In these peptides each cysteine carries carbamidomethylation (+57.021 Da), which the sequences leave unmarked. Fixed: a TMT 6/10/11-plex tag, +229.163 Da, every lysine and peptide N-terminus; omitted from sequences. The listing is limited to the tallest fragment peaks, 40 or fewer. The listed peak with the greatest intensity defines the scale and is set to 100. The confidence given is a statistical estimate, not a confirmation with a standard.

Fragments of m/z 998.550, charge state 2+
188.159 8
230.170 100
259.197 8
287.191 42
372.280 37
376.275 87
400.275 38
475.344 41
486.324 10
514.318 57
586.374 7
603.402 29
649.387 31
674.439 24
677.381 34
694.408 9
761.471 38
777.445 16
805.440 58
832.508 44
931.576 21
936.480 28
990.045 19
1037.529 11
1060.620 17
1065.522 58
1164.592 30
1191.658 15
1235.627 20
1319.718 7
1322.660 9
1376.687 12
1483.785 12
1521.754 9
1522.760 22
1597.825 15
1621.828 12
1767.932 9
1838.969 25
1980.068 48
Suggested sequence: GINYQMEVASAQVK (prob. 0.99)
Modifications: only the fixed ones
Theoretical neutral mass: 1995.0865 Da
Matched intensity: 85%
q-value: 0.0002
Neutral mass: 1995.085 Da
Order taken from the database: none
What each peak is: 230.17 whole tag | 259.20 a1 | 287.19 b1 | 372.28 a2 | 376.28 y1 | 400.28 b2 | 475.34 y2 | 486.32 a3 | 514.32 b3 | 586.37 y3-17 | 603.40 y3 | 649.39 a4 | 674.44 y4 | 677.38 b4 | 761.47 y5 | 777.45 a5 | 805.44 b5 | 832.51 y6 | 931.58 y7 | 936.48 b6 | 990.05 prec-17^2 | 1037.53 a7 | 1060.62 y8 | 1065.52 b7 | 1164.59 b8 | 1191.66 y9 | 1235.63 b9 | 1319.72 y10 | 1322.66 b10 | 1521.75 b12

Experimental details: Sample organism: Staphylococcus aureus. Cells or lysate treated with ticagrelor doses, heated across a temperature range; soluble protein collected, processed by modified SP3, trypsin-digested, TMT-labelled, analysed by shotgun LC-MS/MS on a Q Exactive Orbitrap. Recorded for this sample: tmt mix: ticagrelor doses and temperatures (2D thermal proteome profiling). Proteolysis was carried out with trypsin. Acquisition instrument: Q Exactive.